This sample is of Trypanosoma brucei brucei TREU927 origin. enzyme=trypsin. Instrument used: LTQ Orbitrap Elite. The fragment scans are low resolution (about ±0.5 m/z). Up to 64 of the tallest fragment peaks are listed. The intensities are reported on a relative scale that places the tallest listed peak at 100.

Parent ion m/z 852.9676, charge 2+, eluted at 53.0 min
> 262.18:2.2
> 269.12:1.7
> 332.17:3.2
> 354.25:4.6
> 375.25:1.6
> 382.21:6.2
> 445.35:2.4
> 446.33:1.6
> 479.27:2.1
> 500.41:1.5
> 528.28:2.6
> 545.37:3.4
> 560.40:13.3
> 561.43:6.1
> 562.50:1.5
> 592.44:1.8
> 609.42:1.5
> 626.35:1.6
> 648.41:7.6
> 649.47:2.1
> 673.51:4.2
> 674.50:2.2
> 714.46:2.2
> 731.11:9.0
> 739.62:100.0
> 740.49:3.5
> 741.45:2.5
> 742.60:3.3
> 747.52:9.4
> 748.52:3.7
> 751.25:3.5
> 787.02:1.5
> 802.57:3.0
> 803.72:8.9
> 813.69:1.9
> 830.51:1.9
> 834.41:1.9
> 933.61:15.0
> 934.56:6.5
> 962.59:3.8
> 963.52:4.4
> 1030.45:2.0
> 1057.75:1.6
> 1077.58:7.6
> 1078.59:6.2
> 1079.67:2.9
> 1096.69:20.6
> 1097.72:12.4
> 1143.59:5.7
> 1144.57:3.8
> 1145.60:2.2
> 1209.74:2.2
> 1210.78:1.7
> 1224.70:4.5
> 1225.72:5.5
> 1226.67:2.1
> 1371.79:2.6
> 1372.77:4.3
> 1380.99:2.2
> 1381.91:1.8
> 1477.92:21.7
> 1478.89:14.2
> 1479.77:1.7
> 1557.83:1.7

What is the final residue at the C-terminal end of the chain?
It is arginine (R).

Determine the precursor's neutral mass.
1703.921 Da, obtained as 2 × (m/z − 1.00728).

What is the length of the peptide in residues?
14 residues in total.

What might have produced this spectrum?
VKPGNIYWVC[Carbamidomethyl]LLSR
Assignment confidence: secure, 99%

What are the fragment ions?
y(2)+ 262.18, y(5)+ 648.41, y(6)+ 747.52, y(7)+ 933.61, y(8)+ 1096.69, y(9)+ 1209.74, y(12)+ 1477.92, y(12)++ 739.62, y(13)++ 803.72, b(4)+ 382.21, b(6)+ 609.42, b(9)+ 1057.75, b(5)-NH3+ 479.27, b(6)-NH3+ 592.44, a(4)+ 354.25, y(5)+ iso1 649.47, y(6)+ iso1 748.52, y(7)+ iso1 934.56, y(8)+ iso1 1097.72, y(9)+ iso1 1210.78, y(12)+ iso1 1478.89